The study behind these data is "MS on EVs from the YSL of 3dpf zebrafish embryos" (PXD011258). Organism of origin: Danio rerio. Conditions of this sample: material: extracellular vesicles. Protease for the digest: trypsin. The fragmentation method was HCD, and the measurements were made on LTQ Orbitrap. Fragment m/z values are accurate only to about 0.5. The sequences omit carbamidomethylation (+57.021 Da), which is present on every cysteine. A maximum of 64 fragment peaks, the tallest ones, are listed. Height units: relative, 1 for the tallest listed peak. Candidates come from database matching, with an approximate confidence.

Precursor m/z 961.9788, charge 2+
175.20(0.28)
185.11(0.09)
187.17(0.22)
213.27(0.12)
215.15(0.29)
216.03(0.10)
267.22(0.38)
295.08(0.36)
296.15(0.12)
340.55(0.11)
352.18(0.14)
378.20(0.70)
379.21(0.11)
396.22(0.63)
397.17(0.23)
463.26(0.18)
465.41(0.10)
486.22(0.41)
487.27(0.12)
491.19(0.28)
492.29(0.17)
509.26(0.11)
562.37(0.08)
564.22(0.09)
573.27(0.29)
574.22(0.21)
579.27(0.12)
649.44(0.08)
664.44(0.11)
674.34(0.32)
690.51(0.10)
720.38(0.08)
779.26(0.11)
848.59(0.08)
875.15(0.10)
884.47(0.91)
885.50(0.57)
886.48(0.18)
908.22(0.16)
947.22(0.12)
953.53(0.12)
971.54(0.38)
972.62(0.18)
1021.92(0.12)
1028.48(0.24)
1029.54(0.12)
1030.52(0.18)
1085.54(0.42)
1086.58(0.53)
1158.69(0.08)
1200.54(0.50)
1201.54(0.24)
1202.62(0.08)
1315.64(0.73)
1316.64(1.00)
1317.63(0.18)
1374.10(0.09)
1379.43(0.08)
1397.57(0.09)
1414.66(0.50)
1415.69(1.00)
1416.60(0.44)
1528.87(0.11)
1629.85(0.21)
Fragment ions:
  175.20 y1+
  267.22 a2+
  295.08 b2+
  378.20 b3-H2O+
  379.21 b3-H2O+ 13C
  396.22 b3+
  397.17 b3+ 13C
  486.22 y4+
  487.27 y4+ 13C
  491.19 b4-H2O+
  509.26 b4+
  573.27 y5+
  649.44 y13-H2O++
  674.34 y6+
  884.47 y8+
  885.50 y8+ 13C
  971.54 y9+
  972.62 y9+ 13C
  1028.48 y10+
  1029.54 y10+ 13C
  1085.54 y11+
  1200.54 y12+
  1201.54 y12+ 13C
  1315.64 y13+
  1397.57 y14-NH3+
  1414.66 y14+
What it could be:
1. FFTIVDDGGSPLTSPVDR	99%
Formula: C86H131N21O29; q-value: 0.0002; Protein: Fatty-acid amide hydrolase 2-B (faah2b, Q05AM4); Position in protein: 304-321; Order not fixed by the main ion series: P11-L12, P15-D17